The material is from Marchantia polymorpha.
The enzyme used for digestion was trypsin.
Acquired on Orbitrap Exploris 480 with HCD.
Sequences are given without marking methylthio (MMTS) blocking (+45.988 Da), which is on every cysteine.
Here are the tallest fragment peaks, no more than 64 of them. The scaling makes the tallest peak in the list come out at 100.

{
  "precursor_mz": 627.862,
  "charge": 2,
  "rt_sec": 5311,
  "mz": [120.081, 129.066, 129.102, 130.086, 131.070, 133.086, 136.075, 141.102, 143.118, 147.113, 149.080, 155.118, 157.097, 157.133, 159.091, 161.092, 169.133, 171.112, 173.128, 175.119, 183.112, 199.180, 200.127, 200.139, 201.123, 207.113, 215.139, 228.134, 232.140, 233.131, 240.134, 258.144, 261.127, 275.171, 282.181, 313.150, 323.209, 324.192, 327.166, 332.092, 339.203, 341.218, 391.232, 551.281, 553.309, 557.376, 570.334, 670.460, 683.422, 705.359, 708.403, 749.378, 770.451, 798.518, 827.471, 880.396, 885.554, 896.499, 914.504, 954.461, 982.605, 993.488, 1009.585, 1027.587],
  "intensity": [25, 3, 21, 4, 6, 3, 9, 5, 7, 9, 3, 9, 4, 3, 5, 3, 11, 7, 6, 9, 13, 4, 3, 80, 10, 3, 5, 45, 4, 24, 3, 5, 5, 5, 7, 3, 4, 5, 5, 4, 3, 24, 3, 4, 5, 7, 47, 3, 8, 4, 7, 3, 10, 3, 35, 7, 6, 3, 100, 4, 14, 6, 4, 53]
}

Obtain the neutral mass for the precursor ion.
1253.709 Da. Working: subtract the proton mass 1.00728 from the m/z, then multiply by 2.

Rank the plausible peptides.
{"NLLSGSLPAGLGR": "near certain, 99%"}

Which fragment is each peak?
m/z 175.119: y1
m/z 232.140: y2
m/z 570.334: y6
m/z 683.422: y7
m/z 770.451: y8
m/z 827.471: y9
m/z 914.504: y10
m/z 1027.587: y11
m/z 228.134: b2
m/z 341.218: b3
m/z 553.309: y6-NH3
m/z 896.499: y10-H2O
m/z 1009.585: y11-H2O
m/z 323.209: b3-H2O
m/z 324.192: b3-NH3
m/z 200.139: a2
m/z 129.066: AG internal
m/z 143.118: GL-CO internal
m/z 171.112: GL internal
m/z 173.128: LS-CO internal
m/z 183.112: LS-H2O internal
m/z 201.123: LS internal
m/z 240.134: LSG-H2O internal
m/z 258.144: LSG internal
m/z 282.181: LPA internal
m/z 339.203: LPAG internal

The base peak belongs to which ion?
m/z 914.504 is y10: the last 10 residues (SGSLPAGLGR), charge 1+.

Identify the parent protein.
Protein kinase domain-containing protein (Mp_1g19400, A0AAF6ARW1), residues 393 to 405 (shared; other genes: 1).